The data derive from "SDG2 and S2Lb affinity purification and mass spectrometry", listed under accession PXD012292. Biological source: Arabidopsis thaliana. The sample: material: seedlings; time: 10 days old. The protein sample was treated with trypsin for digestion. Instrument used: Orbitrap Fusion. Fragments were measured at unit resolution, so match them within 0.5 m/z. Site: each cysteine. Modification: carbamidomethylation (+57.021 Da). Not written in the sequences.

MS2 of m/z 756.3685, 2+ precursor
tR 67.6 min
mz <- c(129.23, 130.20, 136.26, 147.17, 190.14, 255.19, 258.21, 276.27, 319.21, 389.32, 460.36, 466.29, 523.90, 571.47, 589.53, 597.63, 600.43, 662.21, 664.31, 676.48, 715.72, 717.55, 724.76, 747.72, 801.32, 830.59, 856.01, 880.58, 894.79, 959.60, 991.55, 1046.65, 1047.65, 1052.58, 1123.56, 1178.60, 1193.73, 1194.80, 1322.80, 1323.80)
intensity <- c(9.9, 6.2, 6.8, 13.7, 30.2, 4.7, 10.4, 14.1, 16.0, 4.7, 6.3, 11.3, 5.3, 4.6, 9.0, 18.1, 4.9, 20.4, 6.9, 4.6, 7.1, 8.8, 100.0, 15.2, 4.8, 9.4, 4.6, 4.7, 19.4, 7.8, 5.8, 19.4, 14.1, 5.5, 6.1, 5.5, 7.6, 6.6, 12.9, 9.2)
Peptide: [Acetyl]-M[Oxidation]EFSELKEAIEK
Confidence: 0.99
PTMs: acetylation on the N-terminus and oxidation on M1
Chemical formula: C66H106N14O24S
Error: -0.0 ppm
Intensity explained: 63%
Bonds covered: 11 of 11
Interpreted peaks:
- 129.23: y(1)-H2O
- 147.17: y(1)
- 190.14: b(1)
- 258.21: y(2)-H2O
- 276.27: y(2)
- 319.21: b(2)
- 389.32: y(3)
- 460.36: y(4)
- 466.29: b(3)
- 523.90: y(9)²⁺
- 571.47: y(5)-H2O
- 589.53: y(5)
- 597.63: y(10)²⁺
- 662.21: y(11)²⁺
- 664.31: b(5)-H2O
- 717.55: y(6)
- 747.72: precursor-H2O²⁺
- 830.59: y(7)
- 959.60: y(8)
- 1046.65: y(9)
- 1047.65: y(9) iso1
- 1052.58: b(8)
- 1123.56: b(9)
- 1193.73: y(10)
- 1194.80: y(10) iso1
- 1322.80: y(11)
- 1323.80: y(11) iso1